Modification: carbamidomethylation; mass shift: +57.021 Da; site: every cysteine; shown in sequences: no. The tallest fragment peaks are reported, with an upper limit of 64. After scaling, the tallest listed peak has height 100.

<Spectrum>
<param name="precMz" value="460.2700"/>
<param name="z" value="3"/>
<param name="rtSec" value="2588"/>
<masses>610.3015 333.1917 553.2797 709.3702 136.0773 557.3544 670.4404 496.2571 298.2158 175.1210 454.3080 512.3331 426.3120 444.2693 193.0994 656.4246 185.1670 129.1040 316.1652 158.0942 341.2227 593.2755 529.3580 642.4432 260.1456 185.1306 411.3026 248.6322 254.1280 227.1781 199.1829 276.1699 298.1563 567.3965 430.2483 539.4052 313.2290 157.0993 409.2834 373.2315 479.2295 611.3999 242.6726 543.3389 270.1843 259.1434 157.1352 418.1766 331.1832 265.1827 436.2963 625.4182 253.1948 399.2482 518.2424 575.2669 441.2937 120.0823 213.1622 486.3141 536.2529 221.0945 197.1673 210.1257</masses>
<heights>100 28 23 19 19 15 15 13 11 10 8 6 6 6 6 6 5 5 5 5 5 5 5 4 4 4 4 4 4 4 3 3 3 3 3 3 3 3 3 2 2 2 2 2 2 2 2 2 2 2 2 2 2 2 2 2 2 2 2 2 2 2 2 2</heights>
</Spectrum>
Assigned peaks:
ion	m/z
y6	610.3015
y3	333.1917
y5	553.2797
y7	709.3702
Imm-Y	136.0773
b5	557.3544
b6	670.4404
y4	496.2571
internal ALI	298.2158
y1	175.1210
internal KALI	426.3120
b4	444.2693
internal GY-CO	193.0994
internal LV-CO	185.1670
internal VG-CO	129.1040
y3-NH3	316.1652
y1-NH3	158.0942
y6-NH3	593.2755
a5	529.3580
a6	642.4432
b2	260.1456
internal AL	185.1306
internal ALIL	411.3026
y4²⁺	248.6322
internal LI	227.1781
internal LI-CO	199.1829
y2	276.1699
internal KAL	313.2290
internal VG	157.0993
y4-NH3	479.2295
internal LVG	270.1843
y2-NH3	259.1434
internal AL-CO	157.1352
b3	331.1832
internal LV	213.1622
y5-NH3	536.2529
internal GY	221.0945
First choice: MKALILVGGYGTR (0.99)
PTMs: none | Precursor mass error: +5.7 ppm | Intensity explained: 83% | From protein: Mannose-1-phosphate guanylyltransferase catalytic subunit beta (GMPPB, Q9Y5P6) | Residues: 1-13 | Stretches of unproven order: M1-K2

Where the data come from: Sample: Homo sapiens. Proteolysis was carried out with trypsin. Ion dissociation was performed by HCD.